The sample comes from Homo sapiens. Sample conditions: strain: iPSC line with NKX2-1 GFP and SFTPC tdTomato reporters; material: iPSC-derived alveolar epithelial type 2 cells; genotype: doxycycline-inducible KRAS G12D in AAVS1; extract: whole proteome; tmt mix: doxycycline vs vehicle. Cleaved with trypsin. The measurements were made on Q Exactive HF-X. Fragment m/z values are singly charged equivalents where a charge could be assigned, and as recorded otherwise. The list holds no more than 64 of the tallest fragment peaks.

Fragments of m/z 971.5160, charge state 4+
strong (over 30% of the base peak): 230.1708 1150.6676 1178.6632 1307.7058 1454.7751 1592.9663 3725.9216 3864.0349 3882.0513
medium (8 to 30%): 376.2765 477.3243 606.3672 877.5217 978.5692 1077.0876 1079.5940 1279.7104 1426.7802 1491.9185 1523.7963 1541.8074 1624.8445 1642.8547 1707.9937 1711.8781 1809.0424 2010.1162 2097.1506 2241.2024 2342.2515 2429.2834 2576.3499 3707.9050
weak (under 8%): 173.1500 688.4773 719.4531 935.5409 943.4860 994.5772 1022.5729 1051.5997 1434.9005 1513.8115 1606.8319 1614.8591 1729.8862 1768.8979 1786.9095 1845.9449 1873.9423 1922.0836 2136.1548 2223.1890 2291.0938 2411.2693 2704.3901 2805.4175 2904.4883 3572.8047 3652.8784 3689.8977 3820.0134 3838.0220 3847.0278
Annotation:
ion	m/z
y(1)	376.28
y(2)	477.32
y(3)	606.37
y(4)	719.45
y(6)	877.52
y(7)	978.57
y(9)	1434.90
y(10)	1491.92
y(11)	1592.97
y(12)	1707.99
y(13)	1809.04
y(15)	2010.12
y(16)	2097.15
y(18)	2241.20
y(19)	2342.25
y(20)	2429.28
y(21)	2576.35
b(2)	688.48
b(4)	935.54
b(5)	1022.57
b(6)	1079.59
b(7)	1178.66
b(8)	1307.71
b(9)	1454.78
b(10)	1541.81
b(11)	1642.85
b(12)	1729.89
b(13)	1786.91
b(14)	1873.94
b(18)	2291.09
y(17)-H2O	2136.15
y(18)-H2O	2223.19
y(20)-H2O	2411.27
b(10)-H2O	1523.80
b(11)-H2O	1624.84
b(12)-H2O	1711.88
b(13)-H2O	1768.90
a(5)	994.58
a(6)	1051.60
a(7)	1150.67
a(8)	1279.71
a(9)	1426.78
a(10)	1513.81
a(11)	1614.86
a(14)	1845.94
cleaved tag	230.17
Top candidate: (+229.16)-TK(+229.16)SC(+57.02)SGVEFSTSGSSNTDTGK(+229.16)VTGTLETK(+229.16) (confident, 98%)
Chemical formula: C152[13C]16H280N38[15N]4O59S
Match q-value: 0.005
Protein: Non-selective voltage-gated ion channel VDAC2 (VDAC2, P45880)
Taxon: Homo sapiens
Neutral mass: 3882.035 Da
Residues whose order the peaks leave open: T1-K2, S3-C4, S15-N16, K21-V22, G24-T25